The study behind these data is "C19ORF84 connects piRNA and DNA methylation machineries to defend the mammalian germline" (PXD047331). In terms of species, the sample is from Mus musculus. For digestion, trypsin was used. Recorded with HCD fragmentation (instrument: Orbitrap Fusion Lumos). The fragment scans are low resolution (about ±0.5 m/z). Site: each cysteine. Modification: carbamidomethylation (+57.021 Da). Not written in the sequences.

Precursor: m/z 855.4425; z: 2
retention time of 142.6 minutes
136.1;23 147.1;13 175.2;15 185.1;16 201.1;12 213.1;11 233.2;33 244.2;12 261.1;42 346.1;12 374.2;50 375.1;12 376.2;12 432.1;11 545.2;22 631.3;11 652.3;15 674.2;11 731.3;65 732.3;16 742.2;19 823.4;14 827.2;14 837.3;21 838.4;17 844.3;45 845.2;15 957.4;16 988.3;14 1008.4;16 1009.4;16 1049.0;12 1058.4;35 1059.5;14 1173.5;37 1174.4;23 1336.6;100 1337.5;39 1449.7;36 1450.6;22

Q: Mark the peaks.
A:
ion	m/z
Y immonium	136.1
y1	175.2
a2	233.2
b2	261.1
a3	346.1
b3	374.2
b3 iso1	375.1
y3	432.1
y4	545.2
b5	652.3
y5	674.2
y6	731.3
y6 iso1	732.3
y7	844.3
y7 iso1	845.2
y8	957.4
a9	1008.4
y9	1058.4
y9 iso1	1059.5
y10	1173.5
y10 iso1	1174.4
y11	1336.6
y11 iso1	1337.5
y12	1449.7
y12 iso1	1450.6

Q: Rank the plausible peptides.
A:
  M[Oxidation]LLYDTLLGELQER, 99%

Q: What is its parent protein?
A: Breast cancer metastasis-suppressor 1 homolog (Brms1, Q99N20), residues 150 to 163; number of other genes with the same peptide: 1.

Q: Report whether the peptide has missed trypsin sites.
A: Count: 0.

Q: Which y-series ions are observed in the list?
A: y1, y3, y4, y5, y6, y7, y8, y9, y10, y11 and y12.